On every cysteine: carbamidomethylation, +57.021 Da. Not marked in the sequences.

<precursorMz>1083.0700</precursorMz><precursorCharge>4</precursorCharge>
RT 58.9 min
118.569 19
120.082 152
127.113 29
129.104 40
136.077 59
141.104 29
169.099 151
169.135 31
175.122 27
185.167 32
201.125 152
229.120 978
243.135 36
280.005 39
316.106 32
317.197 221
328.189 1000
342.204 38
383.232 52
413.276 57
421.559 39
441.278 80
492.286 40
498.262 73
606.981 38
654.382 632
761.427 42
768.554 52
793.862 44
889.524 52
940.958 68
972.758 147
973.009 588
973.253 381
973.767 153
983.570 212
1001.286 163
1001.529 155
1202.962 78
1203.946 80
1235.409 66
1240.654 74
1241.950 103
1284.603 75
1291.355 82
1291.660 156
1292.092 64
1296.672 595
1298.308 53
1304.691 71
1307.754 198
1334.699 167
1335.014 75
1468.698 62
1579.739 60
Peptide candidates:
* VEVLPALTDNYMYLVIDDETKEAAIVDPVQPQKVVDAAR isolated at M+1 (prob. 70%)
* VEVLPALTDN(deam)YMYLVIDDETKEAAIVDPVQPQKVVDAAR (prob. 15%)
Organism: Homo sapiens
Matched peaks, taking the likeliest candidate:
136.077	immonium Y
141.104	internal-PA-CO
169.099	internal-PA
175.122	y1
201.125	a2
229.120	b2
317.197	y3
328.189	b3
342.204	internal-EVL
383.232	internal-PALT
413.276	a4
441.278	b4
492.286	y9 2+
498.262	internal-PALTD
654.382	y12 2+
761.427	y14 2+
983.570	y9
1202.962	y32 3+
1240.654	y33 3+
1296.672	y35 3+
1307.754	y12

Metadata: In terms of species, the sample is from Homo sapiens. Enzyme used for proteolysis: trypsin. Fragmentation = HCD.